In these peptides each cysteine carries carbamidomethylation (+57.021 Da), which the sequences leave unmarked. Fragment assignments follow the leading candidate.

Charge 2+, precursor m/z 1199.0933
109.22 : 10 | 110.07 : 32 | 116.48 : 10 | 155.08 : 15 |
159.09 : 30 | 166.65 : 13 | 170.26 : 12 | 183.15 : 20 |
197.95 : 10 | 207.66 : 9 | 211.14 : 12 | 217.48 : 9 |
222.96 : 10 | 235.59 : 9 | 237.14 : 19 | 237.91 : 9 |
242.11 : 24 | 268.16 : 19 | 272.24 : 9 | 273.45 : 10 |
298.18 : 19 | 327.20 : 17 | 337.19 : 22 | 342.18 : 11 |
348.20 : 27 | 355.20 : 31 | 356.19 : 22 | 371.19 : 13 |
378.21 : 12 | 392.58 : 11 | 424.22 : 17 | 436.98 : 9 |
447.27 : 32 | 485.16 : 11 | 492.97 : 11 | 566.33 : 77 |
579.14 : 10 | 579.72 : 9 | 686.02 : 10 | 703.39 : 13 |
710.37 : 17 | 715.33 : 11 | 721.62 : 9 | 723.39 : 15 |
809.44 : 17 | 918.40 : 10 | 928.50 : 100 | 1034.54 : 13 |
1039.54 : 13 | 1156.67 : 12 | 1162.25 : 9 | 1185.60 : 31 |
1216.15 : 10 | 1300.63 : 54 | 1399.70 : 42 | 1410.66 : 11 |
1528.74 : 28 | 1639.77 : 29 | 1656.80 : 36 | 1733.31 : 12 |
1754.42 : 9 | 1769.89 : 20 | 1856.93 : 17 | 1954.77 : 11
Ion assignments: 356.19 is y3 +HVT; 566.33 is y5 +PL; 703.39 is y6 +H; 928.50 is y8 +PQ; 1185.60 is y10 +EQ; 1300.63 is y11 +D; 1399.70 is y12 +V; 1528.74 is y13 +E; 1656.80 is y14 +Q; 1769.89 is y15 +L; 1856.93 is y16 +S; 1039.54 is y9-17; 1639.77 is y14-17; 155.08 is int. GP; 183.15 is int. PL-28; 211.14 is int. PL; 237.14 is int. HV; 242.11 is int. SGP; 268.16 is int. GPL; 298.18 is int. PLS; 348.20 is int. HPL; 355.20 is int. SGPL; 447.27 is int. PLHV; 710.37 is int. PQHPLH; 110.07 is imm. H; 159.09 is imm. W
Proposed peptides:
1) WSGPLSLQEVDEQPQHPLHVT [very high]
Mods: none | Formula: C107H161N29O34 | Calculated monoisotopic mass: 2396.1761 Da | Mass error: -1.7 ppm | Cleavages seen: 11 of 20 | Organism: Homo sapiens | Neutral mass: 2396.172 Da

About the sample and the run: Origin (species): Homo sapiens. Method used for fragmentation: HCD.